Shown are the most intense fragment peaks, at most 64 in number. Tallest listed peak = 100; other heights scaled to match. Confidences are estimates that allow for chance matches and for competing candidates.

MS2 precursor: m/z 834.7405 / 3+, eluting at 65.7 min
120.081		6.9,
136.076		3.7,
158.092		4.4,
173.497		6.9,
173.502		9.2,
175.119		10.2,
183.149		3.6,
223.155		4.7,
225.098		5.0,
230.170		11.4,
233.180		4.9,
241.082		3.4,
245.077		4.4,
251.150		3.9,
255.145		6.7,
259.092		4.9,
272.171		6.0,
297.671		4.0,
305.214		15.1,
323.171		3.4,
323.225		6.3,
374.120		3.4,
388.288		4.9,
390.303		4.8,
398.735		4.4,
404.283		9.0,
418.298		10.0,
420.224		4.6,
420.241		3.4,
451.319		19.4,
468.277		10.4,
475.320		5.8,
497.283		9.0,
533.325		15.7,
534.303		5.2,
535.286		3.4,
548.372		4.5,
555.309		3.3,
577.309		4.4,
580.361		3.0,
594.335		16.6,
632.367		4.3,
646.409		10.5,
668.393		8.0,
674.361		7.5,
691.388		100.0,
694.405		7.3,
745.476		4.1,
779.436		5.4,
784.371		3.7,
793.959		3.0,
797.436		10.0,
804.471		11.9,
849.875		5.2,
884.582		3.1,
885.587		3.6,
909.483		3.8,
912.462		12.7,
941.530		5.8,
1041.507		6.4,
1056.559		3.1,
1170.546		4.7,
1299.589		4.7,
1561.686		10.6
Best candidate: (+304.21)-YSLEDEEEFDHLPPPQPR (confidence 0.99)
Modifications: a TMTpro tag on the N-terminus
Calculated mass: 2501.2035 Da
Precursor error: -1.5 ppm
Bond coverage: 16 of 17
Stretches of unproven order: P15-Q16
Fragment assignments: [(120.081, "imm(F)"), (136.076, "imm(Y)"), (158.092, "y1-NH3"), (175.119, "y1"), (223.155, "internal-HL-CO"), (241.082, "internal-EE-H2O"), (245.077, "internal-ED"), (251.150, "internal-HL"), (255.145, "y2-NH3"), (259.092, "internal-EE"), (272.171, "y2"), (297.671, "y5(2+)"), (305.214, "tag ion"), (323.171, "internal-PPQ"), (374.120, "internal-EDE"), (420.224, "internal-PPPQ"), (468.277, "b1"), (497.283, "y4"), (555.309, "b2"), (577.309, "y5-NH3"), (594.335, "y5"), (668.393, "b3"), (674.361, "y6-NH3"), (691.388, "y6"), (797.436, "b4"), (804.471, "y7"), (849.875, "b11(2+)"), (912.462, "b5"), (941.530, "y8"), (1041.507, "b6"), (1056.559, "y9"), (1170.546, "b7"), (1299.589, "b8"), (1561.686, "b10")]

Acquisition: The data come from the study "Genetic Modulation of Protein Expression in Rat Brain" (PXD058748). This sample is of Rattus norvegicus origin. Conditions of this sample: material: whole brain. The digesting enzyme was trypsin. Which instrument and fragmentation? Orbitrap Fusion and HCD.